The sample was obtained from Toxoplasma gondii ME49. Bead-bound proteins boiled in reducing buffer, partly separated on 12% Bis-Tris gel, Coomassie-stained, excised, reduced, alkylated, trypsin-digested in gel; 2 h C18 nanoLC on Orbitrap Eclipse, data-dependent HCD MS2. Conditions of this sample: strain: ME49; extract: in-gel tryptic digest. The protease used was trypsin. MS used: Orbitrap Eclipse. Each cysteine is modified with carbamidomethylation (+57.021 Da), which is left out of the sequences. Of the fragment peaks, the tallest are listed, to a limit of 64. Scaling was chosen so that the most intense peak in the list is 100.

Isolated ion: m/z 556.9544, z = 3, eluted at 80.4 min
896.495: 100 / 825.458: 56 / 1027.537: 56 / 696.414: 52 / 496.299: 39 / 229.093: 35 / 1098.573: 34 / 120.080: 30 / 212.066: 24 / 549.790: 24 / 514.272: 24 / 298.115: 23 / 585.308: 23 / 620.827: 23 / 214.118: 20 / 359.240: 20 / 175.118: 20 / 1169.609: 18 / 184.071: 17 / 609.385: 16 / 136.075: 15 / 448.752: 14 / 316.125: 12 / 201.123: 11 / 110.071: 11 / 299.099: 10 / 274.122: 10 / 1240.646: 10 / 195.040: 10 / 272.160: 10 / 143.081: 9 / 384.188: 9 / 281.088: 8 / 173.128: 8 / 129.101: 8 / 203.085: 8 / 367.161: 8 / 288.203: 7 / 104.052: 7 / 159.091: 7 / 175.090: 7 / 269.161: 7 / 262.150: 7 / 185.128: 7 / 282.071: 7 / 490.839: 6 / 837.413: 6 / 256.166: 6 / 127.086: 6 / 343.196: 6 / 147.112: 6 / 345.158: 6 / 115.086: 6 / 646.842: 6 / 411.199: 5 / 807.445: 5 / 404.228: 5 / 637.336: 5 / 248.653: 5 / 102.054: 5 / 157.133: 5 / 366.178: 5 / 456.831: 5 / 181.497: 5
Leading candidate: NNSLAAAMAESIHALR - very high, 99%
Mods: none
Theoretical neutral mass: 1667.8413 Da
Precursor mass error: +0.0 ppm
Explained intensity: 82%
Bond coverage: 14 of 15
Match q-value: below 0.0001
Species: Toxoplasma gondii
Observed mass: 1667.841 Da
Residues whose order the peaks leave open: none
Marked peaks: 102.05 imm. E; 104.05 imm. M; 110.07 imm. H; 115.09 int. AA-28; 143.08 int. AA; 157.13 int. LA-28; 173.13 int. SL-28; 175.09 int. AM-28; 175.12 y1; 185.13 int. LA; 201.12 int. SL; 203.09 int. AM; 212.07 b2-17; 214.12 int. AAA; 229.09 b2; 248.65 y4^2; 256.17 int. LAA; 272.16 int. SLA; 274.12 int. AAM; 288.20 y2; 298.12 b3-18; 299.10 b3-17; 316.13 b3; 343.20 int. SLAA; 345.16 int. AAAM; 359.24 y3; 404.23 y7-18^2; 411.20 b4-18; 448.75 y8^2; 496.30 y4; 514.27 y9^2; 549.79 y10^2; 585.31 y11^2; 609.39 y5; 620.83 y12^2; 696.41 y6; 807.45 y7-18; 825.46 y7; 896.50 y8; 1027.54 y9; 1098.57 y10; 1169.61 y11; 1240.65 y12